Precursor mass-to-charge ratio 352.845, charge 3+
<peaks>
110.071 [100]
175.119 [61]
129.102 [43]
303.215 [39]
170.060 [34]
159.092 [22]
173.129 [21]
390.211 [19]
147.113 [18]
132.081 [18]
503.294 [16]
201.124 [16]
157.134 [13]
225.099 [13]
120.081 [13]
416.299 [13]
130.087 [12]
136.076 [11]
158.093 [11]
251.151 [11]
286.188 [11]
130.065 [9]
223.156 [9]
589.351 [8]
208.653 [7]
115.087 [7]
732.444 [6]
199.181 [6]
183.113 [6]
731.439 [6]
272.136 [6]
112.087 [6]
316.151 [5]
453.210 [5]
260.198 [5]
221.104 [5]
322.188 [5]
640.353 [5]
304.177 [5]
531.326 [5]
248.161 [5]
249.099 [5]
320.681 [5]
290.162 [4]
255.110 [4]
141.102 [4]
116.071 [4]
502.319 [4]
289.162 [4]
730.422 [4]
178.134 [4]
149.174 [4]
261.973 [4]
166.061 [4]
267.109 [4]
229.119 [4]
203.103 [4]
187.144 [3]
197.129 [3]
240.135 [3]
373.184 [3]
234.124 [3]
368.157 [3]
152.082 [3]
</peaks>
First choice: WTEHITNR (prob. 99%)
Modifications: none; Monoisotopic mass: 1055.5148 Da; Explained intensity: 36%; Measured neutral mass: 1055.513 Da
Fragment assignments:
110.07 → immonium H
175.12 → y1
159.09 → immonium W
390.21 → y3
503.29 → y4
158.09 → y1-NH3
272.14 → y2-NH3
112.09 → immonium R-NH3
640.35 → y5
320.68 → y5^2+
289.16 → y2
373.18 → y3-NH3
368.16 → internal TEH

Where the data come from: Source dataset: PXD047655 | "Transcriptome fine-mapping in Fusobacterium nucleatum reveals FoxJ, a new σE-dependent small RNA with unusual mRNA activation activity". Species of origin: Fusobacterium nucleatum subsp. nucleatum ATCC 23726. Conditions of this sample: strain: ATCC 23726; material: cells; genome: NZ_CP028109.1. The proteins were cleaved with trypsin. Mass spectrometer Orbitrap Fusion, fragmentation HCD.